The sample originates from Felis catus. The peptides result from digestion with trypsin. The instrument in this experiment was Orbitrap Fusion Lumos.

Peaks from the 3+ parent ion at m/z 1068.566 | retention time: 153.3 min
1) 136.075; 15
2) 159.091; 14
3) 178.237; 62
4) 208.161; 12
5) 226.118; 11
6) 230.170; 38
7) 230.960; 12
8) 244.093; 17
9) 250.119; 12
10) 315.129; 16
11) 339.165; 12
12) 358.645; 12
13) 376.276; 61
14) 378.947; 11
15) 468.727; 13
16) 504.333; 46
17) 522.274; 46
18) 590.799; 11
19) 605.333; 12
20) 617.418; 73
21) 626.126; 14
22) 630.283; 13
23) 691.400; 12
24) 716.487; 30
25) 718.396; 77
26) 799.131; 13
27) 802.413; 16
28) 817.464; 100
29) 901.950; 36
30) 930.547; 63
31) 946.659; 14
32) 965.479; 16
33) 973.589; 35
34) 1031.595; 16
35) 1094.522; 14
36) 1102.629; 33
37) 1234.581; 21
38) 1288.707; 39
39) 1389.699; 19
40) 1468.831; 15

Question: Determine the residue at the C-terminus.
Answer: K, lysine.

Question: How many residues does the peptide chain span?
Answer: 23 residues in total.

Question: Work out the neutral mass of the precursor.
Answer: Take the m/z, subtract 1.00728, multiply what remains by 3, and you get 3202.676 Da.

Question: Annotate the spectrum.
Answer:
376.276: y1
504.333: y2
617.418: y3
716.487: y4
973.589: y6
1102.629: y7
1288.707: y8
522.274: b2
718.396: b4
817.464: b5
930.547: b6
1031.595: b7
1389.699: b10
244.093: internal DQ
315.129: internal DQA
136.075: imm. Y
159.091: imm. W
230.170: tag ion

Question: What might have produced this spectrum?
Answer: [TMT6plex]-YEPVVLTDDQVDQALWEEQVLQK[TMT6plex]
Confidence: near certain
Close rivals: none

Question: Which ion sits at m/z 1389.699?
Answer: Assignment for m/z 1389.699: b10, i.e. the first 10 residues (YEPVVLTDDQ), charge 1+.

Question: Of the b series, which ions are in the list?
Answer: b2, b4, b5, b6, b7 and b10.